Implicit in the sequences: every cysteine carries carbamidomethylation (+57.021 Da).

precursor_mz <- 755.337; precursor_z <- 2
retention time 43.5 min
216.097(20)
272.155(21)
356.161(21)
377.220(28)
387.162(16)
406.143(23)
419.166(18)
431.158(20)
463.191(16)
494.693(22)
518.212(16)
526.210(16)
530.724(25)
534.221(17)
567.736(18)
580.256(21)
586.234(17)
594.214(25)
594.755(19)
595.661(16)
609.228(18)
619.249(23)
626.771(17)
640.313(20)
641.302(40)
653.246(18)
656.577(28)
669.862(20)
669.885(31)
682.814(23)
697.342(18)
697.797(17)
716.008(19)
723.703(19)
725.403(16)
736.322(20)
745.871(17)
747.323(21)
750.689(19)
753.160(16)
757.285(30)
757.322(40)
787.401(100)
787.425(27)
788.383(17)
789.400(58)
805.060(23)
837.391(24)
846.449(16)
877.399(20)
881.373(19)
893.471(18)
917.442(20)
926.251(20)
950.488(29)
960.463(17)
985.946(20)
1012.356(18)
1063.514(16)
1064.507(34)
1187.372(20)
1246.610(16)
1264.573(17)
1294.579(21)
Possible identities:
  TNACFEPANQMVK	low
Precursor neutral mass: 1508.659 Da
Peak identities:
216.097(20) = b2
272.155(21) = ?
356.161(21) = ?
377.220(28) = y3
387.162(16) = ?
406.143(23) = ?
419.166(18) = ?
431.158(20) = ?
463.191(16) = ?
494.693(22) = ?
518.212(16) = ?
526.210(16) = ?
530.724(25) = ?
534.221(17) = ?
567.736(18) = ?
580.256(21) = ?
586.234(17) = ?
594.214(25) = ?
594.755(19) = ?
595.661(16) = ?
609.228(18) = ?
619.249(23) = ?
626.771(17) = ?
640.313(20) = ?
641.302(40) = ?
653.246(18) = ?
656.577(28) = ?
669.862(20) = ?
669.885(31) = ?
682.814(23) = ?
697.342(18) = ?
697.797(17) = ?
716.008(19) = ?
723.703(19) = ?
725.403(16) = ?
736.322(20) = ?
745.871(17) = ?
747.323(21) = ?
750.689(19) = ?
753.160(16) = ?
757.285(30) = ?
757.322(40) = ?
787.401(100) = ?
787.425(27) = y7
788.383(17) = ?
789.400(58) = ?
805.060(23) = ?
837.391(24) = ?
846.449(16) = ?
877.399(20) = ?
881.373(19) = ?
893.471(18) = ?
917.442(20) = ?
926.251(20) = ?
950.488(29) = ?
960.463(17) = ?
985.946(20) = ?
1012.356(18) = ?
1063.514(16) = y9
1064.507(34) = ?
1187.372(20) = ?
1246.610(16) = ?
1264.573(17) = ?
1294.579(21) = y11

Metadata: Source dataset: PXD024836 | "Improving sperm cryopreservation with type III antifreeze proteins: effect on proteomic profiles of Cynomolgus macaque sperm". Experimental condition: organism: Macaca fascicularis; material: sperm. Proteolytic enzyme: trypsin. Instrument = timsTOF Pro.